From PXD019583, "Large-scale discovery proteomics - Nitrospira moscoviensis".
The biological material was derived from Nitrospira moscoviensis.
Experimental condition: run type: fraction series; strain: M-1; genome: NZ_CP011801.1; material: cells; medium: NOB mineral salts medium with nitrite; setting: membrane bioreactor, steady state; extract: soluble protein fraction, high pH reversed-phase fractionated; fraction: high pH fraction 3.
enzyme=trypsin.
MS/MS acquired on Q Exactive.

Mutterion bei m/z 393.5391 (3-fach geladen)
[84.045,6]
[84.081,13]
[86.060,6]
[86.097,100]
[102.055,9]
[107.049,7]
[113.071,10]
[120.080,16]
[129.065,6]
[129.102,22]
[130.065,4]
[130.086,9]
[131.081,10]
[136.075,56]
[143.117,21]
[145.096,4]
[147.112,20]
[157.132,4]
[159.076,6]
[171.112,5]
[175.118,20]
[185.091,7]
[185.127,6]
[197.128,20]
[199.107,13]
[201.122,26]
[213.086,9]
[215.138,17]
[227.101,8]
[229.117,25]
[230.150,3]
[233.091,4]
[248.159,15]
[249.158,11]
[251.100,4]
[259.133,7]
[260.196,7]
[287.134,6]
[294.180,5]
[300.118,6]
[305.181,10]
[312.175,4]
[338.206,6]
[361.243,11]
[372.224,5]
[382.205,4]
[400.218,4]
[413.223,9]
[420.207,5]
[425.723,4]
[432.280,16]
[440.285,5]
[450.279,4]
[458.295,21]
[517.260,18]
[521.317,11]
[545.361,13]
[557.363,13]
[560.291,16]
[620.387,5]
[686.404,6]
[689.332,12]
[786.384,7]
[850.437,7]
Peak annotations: y1 +K 147.112; y3 +SA 305.181; y4 +D 420.207; y5 +P 517.260; y5^2+ 259.133; b4 287.134; b5 +I 400.218; y1-H2O 129.102; y1-NH3 130.086; y2-NH3 201.122; b5-H2O 382.205; a2 145.096; a5 372.224; int(PDS) 300.118; K-NH3 immonium 84.081; L/I immonium 86.097; Y immonium 136.075
Interpretation: TAGGIYVPDSAK 90%
Chemical formula: C52H83N13O18
Precursor mass error: -2.1 ppm
Share of listed intensity explained: 41%
Cleavages seen: 6 of 11
Observed mass: 1177.595 Da
Probably mixed in: GTGIDDVAFKR/3 at m/z 393.54, with b2 159.076; y1 175.118; y3 450.279; y4 521.317; y5 620.387; y7 850.437